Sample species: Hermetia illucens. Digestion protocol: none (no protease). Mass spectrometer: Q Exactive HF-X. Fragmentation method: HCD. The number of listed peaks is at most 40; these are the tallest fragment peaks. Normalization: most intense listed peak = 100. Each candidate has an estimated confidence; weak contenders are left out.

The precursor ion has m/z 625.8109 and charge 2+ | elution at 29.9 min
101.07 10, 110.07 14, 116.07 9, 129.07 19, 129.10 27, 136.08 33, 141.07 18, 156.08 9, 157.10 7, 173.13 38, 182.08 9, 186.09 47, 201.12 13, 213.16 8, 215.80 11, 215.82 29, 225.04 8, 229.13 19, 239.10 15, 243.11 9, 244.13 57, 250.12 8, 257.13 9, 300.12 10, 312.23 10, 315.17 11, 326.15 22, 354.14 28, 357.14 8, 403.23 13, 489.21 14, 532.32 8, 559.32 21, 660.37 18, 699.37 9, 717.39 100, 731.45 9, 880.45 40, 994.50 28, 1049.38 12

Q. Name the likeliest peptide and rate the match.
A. AGGANYGTGVRDL (confidence 0.99)

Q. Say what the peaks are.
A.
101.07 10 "a2", 110.07 14 "none", 116.07 9 "none", 129.07 19 "b2", 129.10 27 "GV-CO internal", 136.08 33 "immonium Y", 141.07 18 "none", 156.08 9 "none", 157.10 7 "GV internal", 173.13 38 "none", 182.08 9 "none", 186.09 47 "b3", 201.12 13 "none", 213.16 8 "none", 215.80 11 "none", 215.82 29 "none", 225.04 8 "none", 229.13 19 "a4", 239.10 15 "none", 243.11 9 "GAN internal", 244.13 57 "none", 250.12 8 "none", 257.13 9 "b4", 300.12 10 "none", 312.23 10 "none", 315.17 11 "GTGV internal", 326.15 22 "none", 354.14 28 "b5-NH3", 357.14 8 "none", 403.23 13 "y3", 489.21 14 "none", 532.32 8 "none", 559.32 21 "y5", 660.37 18 "y6", 699.37 9 "y7-H2O", 717.39 100 "y7", 731.45 9 "none", 880.45 40 "y8", 994.50 28 "y9", 1049.38 12 "none"

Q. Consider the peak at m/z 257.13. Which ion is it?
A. The annotation at m/z 257.13 is b4, which stands for the first 4 residues (AGGA), charge 1+.

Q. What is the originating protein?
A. Coactosin-like protein (HERILL_LOCUS14150, A0A7R8V2V2), residues 151 to 163.

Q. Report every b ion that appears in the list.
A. b2, b3 and b4.

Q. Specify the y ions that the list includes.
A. y3, y5, y6, y7, y8 and y9.